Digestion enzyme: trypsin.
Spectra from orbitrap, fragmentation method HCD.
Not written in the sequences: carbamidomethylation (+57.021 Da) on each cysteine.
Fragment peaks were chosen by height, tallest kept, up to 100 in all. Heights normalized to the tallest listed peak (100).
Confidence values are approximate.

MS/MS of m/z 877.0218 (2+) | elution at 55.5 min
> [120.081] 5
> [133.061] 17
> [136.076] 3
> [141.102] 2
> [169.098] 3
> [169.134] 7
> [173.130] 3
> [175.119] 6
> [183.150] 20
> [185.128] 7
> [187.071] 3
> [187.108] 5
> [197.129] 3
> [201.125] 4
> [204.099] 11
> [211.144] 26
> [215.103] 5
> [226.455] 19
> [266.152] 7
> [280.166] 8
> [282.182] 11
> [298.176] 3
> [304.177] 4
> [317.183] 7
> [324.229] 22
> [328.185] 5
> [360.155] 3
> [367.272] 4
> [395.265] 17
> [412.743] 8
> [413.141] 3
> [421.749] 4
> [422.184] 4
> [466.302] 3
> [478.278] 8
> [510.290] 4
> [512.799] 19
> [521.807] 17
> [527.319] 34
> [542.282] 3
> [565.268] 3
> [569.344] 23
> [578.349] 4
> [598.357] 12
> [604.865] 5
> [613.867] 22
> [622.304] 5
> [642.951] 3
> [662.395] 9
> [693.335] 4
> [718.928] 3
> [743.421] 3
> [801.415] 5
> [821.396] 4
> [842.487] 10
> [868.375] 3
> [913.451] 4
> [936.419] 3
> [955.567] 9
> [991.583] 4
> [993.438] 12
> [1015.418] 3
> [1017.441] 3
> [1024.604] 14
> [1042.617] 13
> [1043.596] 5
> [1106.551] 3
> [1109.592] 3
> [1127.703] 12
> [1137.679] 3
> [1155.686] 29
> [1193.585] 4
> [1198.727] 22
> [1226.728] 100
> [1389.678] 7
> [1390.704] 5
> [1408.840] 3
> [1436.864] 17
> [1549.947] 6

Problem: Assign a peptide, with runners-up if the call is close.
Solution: RFPQLTVLSIAPLLAN
Match confidence: confident, 99%
Also possible: none found

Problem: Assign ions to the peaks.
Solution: y1 = 133.061 | y2 = 204.099 | y3 = 317.183 | y5 = 527.319 | y6 = 598.357 | b2 = 304.177 | b6 = 743.421 | b7 = 842.487 | b8 = 955.567 | b9^2 = 521.807 | b10 = 1155.686 | b10^2 = 578.349 | b11 = 1226.728 | b11^2 = 613.867 | b12^2 = 662.395 | b13 = 1436.864 | b14 = 1549.947 | y2-NH3 = 187.071 | y5-NH3 = 510.290 | b9-H2O = 1024.604 | b9-H2O^2 = 512.799 | b10-H2O = 1137.679 | b10-H2O^2 = 569.344 | b11-H2O^2 = 604.865 | a11 = 1198.727 | int. AP-CO = 141.102 | int. AP = 169.098 | int. TV-CO = 173.130 | int. PL-CO = 183.150 | int. IA = 185.128 | int. TV = 201.125 | int. PL = 211.144 | int. IAP = 282.182 | int. PLL = 324.229 | int. IAPL = 395.265 | immonium F = 120.081